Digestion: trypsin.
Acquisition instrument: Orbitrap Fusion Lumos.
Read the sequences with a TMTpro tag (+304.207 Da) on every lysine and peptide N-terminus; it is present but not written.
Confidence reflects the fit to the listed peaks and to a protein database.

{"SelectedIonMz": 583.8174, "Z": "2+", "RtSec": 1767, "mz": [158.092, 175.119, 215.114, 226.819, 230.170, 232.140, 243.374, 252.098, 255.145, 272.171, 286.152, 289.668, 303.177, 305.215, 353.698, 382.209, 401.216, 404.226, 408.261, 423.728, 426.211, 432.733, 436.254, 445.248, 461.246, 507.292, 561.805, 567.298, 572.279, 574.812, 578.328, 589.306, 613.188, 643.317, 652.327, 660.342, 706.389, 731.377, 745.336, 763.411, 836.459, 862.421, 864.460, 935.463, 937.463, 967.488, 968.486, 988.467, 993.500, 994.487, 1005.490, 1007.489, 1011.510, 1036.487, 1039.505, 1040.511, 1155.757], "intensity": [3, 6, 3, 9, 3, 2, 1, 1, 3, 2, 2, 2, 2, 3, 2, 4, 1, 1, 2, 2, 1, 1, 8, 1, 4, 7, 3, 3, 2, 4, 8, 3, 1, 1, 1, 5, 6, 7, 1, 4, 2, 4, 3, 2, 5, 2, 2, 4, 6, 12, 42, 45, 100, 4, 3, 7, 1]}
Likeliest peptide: MAAQGTAGR, probability 99%
Mods: only the fixed ones | Elemental formula: C41[13C]7H84N14[15N]2O15S | Theoretical neutral mass: 1165.6198 Da | Backbone bonds with an ion: 8 of 8 | Measured neutral mass: 1165.620 Da | Order taken from the database: none
Peak labels:
* 578.328 = b(3)
* 436.254 = b(1)
* 731.377 = y(8)
* 507.292 = b(2)
* 706.389 = b(4)
* 175.119 = y(1)
* 660.342 = y(7)
* 461.246 = y(5)
* 574.812 = precursor-H2O 2+
* 763.411 = b(5)
* 864.460 = b(6)
* 158.092 = y(1)-NH3
* 305.215 = intact tag
* 215.114 = y(2)-NH3
* 589.306 = y(6)
* 303.177 = y(3)
* 572.279 = y(6)-NH3
* 286.152 = y(3)-NH3
* 232.140 = y(2)
* 408.261 = a(1)
* 836.459 = a(6)
* 404.226 = y(4)
* 643.317 = y(7)-NH3